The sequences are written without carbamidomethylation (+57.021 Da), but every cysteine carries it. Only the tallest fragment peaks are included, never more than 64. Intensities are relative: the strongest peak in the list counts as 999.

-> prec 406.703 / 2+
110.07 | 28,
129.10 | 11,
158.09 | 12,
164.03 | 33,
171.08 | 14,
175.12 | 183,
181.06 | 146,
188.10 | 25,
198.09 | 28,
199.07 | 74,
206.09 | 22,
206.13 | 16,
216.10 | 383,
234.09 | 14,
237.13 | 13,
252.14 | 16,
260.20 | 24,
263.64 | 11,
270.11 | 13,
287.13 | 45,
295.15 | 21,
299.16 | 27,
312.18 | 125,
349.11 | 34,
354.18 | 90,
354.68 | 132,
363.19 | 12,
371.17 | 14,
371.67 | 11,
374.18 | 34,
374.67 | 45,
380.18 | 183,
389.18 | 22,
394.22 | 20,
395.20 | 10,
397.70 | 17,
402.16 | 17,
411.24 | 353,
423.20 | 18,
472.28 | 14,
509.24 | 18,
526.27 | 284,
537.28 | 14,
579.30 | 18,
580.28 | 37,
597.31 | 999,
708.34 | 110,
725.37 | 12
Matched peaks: 597.31 y5; 216.10 b2; 411.24 y3; 526.27 y4; 175.12 y1; 354.68 y6-NH3^2; 312.18 y2; 708.34 y6-NH3; 354.18 y6-H2O^2; 199.07 b2-NH3; 287.13 b3; 580.28 y5-NH3; 110.07 immonium H; 198.09 b2-H2O; 299.16 y5^2; 188.10 a2; 295.15 y2-NH3; 394.22 y3-NH3; 509.24 y4-NH3; 579.30 y5-H2O; 423.20 int ADVH; 402.16 b4; 397.70 p-H2O^2; 237.13 int VH; 270.11 b3-NH3; 158.09 y1-NH3; 725.37 y6; 363.19 y6^2; 263.64 y4^2
Peptide call: SQADVHR 0.99
Modifications: none; Elemental formula: C32H53N13O12; Measured neutral mass: 811.391 Da

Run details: The biological material was derived from Homo sapiens. Fragmentation by HCD.